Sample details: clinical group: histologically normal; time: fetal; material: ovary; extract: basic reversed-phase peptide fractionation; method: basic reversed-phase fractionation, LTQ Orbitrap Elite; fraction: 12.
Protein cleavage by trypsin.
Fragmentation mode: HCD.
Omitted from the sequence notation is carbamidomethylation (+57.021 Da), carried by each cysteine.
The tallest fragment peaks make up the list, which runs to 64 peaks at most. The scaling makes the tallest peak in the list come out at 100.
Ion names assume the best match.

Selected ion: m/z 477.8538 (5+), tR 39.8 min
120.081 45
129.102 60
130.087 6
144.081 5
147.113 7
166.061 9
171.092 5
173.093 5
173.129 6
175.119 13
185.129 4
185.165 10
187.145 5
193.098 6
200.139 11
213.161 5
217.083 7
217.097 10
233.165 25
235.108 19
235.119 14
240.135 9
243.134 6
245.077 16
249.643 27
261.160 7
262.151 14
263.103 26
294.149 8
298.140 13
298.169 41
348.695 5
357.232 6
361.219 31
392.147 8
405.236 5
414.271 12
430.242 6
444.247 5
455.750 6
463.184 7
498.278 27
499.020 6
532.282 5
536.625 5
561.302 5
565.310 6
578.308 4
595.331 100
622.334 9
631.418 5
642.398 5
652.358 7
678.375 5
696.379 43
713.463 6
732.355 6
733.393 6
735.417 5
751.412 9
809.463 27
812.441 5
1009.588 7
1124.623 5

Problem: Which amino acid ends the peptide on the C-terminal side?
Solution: It is arginine (R).

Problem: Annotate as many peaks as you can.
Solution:
175.119,y1+
262.151,y2+
361.219,y3+
498.278,y4+
249.643,y4++
595.331,y5+
298.169,y5++
696.379,y6+
348.695,y6++
809.463,y7+
405.236,y7++
1009.588,y9+
561.302,y15+++
261.160,b2+
732.355,b13++
578.308,y5-NH3+
678.375,y6-H2O+
233.165,a2+
173.093,TA internal
200.139,AK internal
217.083,DE-CO internal
235.108,FD-CO internal
235.119,PH internal
245.077,DE internal
263.103,FD internal
392.147,FDE internal
444.247,KDSL internal
463.184,FDEA internal
120.081,imm F

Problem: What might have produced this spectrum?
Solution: IFDEAKTAQEKDSLITPHVSR
How sure: 99%